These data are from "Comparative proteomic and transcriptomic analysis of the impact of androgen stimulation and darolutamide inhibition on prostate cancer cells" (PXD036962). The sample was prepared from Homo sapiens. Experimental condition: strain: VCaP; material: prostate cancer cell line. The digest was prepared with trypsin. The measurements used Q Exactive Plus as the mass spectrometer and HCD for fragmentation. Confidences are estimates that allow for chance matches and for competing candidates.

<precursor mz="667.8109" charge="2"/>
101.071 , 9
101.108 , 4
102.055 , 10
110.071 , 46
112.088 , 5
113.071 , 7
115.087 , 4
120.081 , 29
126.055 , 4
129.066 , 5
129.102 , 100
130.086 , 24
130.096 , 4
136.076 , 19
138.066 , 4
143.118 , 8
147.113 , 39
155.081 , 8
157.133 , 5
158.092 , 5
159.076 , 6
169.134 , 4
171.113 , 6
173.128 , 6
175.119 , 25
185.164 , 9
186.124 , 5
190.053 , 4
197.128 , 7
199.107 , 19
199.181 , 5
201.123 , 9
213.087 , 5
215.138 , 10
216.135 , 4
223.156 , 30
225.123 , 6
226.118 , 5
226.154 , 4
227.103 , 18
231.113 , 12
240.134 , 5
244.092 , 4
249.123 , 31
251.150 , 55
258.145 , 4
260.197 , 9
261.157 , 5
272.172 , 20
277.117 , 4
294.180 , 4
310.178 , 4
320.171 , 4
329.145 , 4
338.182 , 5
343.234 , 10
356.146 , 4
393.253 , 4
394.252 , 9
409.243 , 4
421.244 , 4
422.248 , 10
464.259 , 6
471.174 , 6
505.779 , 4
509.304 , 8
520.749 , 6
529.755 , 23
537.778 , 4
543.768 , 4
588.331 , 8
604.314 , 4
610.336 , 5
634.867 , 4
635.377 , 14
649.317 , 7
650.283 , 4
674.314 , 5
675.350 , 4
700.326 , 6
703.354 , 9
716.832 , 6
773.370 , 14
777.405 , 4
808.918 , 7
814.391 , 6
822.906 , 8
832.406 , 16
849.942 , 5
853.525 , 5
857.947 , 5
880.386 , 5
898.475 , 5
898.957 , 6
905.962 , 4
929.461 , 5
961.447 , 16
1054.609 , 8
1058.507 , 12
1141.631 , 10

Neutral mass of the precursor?
1333.607 Da, i.e. (m/z − 1.00728) × 2.

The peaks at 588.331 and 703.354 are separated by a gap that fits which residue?
The observed gap, 115.023, agrees with the residue mass of aspartate (D), 115.027.

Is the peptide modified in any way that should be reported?
The answer is no.

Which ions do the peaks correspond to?
129.102: y1-18; 147.113: y1; 249.123: a2; 120.081: Imm-F; 130.086: y1-17; 529.755: y9^2; 961.447: y8; 832.406: y7; 1058.507: y9; 102.055: a1; 101.071: Imm-Q; 260.197: y2; 703.354: y6; 588.331: y5; 471.174: PEED internal; 814.391: y7-18; 520.749: y9-18^2; 356.146: PEE internal; 329.145: AEQ internal; 277.117: b2; 101.108: Imm-K

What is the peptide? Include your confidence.
EFPEEDAEQLK
Est. probability: 0.99

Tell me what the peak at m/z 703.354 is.
Ion: y6. m/z: 703.354. Corresponds to the last 6 residues (DAEQLK), charge 1+.

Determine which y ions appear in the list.
y1, y2, y5, y6, y7, y8 and y9.

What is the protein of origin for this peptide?
Histone-lysine N-methyltransferase 2C (KMT2C, Q8NEZ4), residues 3225 to 3235.

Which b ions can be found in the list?
b2.